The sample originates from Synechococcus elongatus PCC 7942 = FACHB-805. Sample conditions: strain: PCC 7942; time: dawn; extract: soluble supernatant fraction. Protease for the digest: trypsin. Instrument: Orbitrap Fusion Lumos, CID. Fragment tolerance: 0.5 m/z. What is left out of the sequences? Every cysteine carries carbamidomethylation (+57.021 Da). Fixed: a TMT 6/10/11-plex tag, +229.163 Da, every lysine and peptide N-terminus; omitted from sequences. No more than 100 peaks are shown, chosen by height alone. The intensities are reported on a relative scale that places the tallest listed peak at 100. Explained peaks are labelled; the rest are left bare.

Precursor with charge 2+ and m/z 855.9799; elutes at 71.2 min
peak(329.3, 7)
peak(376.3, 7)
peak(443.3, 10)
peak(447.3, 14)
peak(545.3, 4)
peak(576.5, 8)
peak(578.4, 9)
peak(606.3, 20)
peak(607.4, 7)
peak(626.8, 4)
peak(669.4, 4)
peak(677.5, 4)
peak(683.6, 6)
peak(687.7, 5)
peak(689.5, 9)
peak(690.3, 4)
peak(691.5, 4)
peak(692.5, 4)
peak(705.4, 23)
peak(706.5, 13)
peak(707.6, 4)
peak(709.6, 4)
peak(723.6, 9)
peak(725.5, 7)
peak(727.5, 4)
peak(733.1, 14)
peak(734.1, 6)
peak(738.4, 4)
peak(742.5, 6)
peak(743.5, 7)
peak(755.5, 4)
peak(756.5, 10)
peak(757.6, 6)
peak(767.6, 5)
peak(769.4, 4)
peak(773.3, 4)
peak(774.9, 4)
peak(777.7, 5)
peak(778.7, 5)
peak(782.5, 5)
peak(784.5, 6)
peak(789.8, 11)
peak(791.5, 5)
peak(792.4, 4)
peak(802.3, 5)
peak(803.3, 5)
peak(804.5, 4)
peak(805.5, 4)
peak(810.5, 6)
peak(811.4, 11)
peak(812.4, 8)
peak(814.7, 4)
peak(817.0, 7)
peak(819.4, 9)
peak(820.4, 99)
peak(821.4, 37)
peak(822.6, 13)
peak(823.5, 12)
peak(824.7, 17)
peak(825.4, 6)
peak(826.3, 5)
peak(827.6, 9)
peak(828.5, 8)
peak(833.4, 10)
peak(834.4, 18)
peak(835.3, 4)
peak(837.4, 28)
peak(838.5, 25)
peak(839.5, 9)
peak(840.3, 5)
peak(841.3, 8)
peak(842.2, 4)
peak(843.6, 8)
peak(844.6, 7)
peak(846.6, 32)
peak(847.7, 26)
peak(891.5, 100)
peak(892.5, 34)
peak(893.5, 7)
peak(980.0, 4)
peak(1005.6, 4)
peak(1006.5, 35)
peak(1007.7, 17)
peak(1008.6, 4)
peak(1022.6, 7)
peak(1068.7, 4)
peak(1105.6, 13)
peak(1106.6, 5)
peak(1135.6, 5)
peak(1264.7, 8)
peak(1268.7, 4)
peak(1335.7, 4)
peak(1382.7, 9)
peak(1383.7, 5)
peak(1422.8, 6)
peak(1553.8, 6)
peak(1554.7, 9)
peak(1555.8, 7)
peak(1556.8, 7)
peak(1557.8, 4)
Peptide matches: no reliable match
Measured neutral mass: 1709.945 Da